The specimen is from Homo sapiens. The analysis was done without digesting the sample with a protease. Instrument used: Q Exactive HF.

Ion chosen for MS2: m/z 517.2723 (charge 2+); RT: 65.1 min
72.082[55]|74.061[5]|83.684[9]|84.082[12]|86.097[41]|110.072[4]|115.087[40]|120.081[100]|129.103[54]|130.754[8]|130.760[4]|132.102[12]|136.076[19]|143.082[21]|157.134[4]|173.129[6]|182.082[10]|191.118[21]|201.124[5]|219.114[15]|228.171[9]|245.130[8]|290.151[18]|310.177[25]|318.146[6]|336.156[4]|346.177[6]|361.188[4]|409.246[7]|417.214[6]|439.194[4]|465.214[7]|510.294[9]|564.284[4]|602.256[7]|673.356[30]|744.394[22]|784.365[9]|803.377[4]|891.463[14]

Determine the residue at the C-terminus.
Tyrosine, symbol Y.

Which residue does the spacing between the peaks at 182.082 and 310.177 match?
Measured gap 128.095 versus residue mass 128.095: a match to lysine (K).

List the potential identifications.
AAFAYTVKY
Probability correct: 0.99

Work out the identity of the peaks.
y1 +Y 182.082
y2 +K 310.177
y3 +V 409.246
y4 +T 510.294
y5 +Y 673.356
y6 +A 744.394
y7 +F 891.463
b2 +AA 143.082
b3 +F 290.151
b4 +A 361.188
a2 115.087
int. TV-CO 173.129
int. AF-CO 191.118
int. TV 201.124
int. AF 219.114
int. VK 228.171
int. AYT-H2O 318.146
int. AYT 336.156
imm V 72.082
imm T 74.061
imm K-NH3 84.082
imm F 120.081
imm Y 136.076